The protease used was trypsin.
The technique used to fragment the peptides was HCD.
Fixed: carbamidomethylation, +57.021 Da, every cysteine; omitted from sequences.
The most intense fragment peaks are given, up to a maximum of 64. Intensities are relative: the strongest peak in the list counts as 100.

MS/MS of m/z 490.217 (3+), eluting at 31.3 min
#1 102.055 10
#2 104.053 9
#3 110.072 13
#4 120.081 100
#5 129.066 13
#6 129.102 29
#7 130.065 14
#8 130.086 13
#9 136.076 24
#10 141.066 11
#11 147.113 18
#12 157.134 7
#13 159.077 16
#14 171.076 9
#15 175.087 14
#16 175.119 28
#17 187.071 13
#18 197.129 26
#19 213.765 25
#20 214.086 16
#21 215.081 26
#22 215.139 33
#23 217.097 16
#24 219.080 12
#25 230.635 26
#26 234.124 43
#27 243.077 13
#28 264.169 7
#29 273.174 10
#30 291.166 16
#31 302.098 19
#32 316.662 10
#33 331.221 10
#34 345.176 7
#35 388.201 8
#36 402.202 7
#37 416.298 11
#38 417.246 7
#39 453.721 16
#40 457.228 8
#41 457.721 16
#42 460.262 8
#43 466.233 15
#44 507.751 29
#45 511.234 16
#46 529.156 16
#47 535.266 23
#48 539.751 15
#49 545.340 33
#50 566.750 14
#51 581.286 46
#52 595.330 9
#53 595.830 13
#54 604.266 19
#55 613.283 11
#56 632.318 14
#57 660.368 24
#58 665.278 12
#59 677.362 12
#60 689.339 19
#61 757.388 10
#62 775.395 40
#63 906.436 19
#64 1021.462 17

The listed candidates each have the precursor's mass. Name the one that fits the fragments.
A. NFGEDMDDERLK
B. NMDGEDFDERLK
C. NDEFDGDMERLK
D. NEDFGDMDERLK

Answer: A

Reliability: 99%
Peak annotations:
120.081: Imm-F
234.124: a(2)
775.395: y(6)
545.340: y(4)
129.102: y(1)-H2O
660.368: y(5)
302.098: int. GED
906.436: y(7)
604.266: y(10)++
147.113: y(1)
1021.462: y(8)
453.721: y(7)++
511.234: y(8)++
566.750: y(9)-H2O++
130.086: y(1)-NH3
416.298: y(3)
273.174: y(4)++
102.055: Imm-E
757.388: y(6)-H2O
104.053: Imm-M
388.201: y(6)++
264.169: y(4)-H2O++